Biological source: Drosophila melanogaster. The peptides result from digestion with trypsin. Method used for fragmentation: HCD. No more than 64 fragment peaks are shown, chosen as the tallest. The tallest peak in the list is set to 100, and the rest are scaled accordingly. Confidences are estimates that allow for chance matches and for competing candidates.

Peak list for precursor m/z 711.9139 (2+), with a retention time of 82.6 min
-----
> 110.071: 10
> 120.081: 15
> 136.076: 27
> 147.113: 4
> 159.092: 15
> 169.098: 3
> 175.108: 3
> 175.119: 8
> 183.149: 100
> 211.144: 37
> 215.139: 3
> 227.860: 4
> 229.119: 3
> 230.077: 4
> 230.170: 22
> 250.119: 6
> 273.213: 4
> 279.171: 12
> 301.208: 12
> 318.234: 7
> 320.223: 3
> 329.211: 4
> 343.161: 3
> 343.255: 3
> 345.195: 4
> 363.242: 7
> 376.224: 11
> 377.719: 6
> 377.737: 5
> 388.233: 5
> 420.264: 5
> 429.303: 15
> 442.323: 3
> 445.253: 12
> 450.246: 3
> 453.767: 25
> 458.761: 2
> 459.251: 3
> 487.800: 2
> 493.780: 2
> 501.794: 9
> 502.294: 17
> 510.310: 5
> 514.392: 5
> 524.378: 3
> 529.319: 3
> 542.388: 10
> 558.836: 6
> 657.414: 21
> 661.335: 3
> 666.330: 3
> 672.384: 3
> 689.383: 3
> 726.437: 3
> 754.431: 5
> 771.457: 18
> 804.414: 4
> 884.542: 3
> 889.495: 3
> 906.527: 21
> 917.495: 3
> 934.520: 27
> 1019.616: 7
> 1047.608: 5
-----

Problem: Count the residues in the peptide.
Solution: The peptide is 10 residues long.

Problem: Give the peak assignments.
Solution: y2 +IF (279.171), y3 +P (376.224), b2 +AK[TMT6plex] (429.303), b3 +I (542.388), b4 +D (657.414), b5 +N (771.457), b6 +Y (934.520), b7 +I (1047.608), b3-H2O (524.378), b5-NH3 (754.431), b5-NH3 2+ (377.719), b6-NH3 (917.495), b6-H2O 2+ (458.761), b6-NH3 2+ (459.251), a3 (514.392), a6 (906.527), a7 (1019.616), int IDN (343.161), imm F (120.081), imm Y (136.076), tag ion (230.170)

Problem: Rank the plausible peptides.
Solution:
1) AK[TMT6plex]IDNYIPIF [secure, 99%]

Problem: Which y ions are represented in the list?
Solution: y2 and y3.

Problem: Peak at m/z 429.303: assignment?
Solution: The ion at m/z 429.303 is b2, corresponding to the first 2 residues (AK), charge 1+.

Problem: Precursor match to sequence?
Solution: +0.8 ppm, based on a calculated m/z of 711.9133.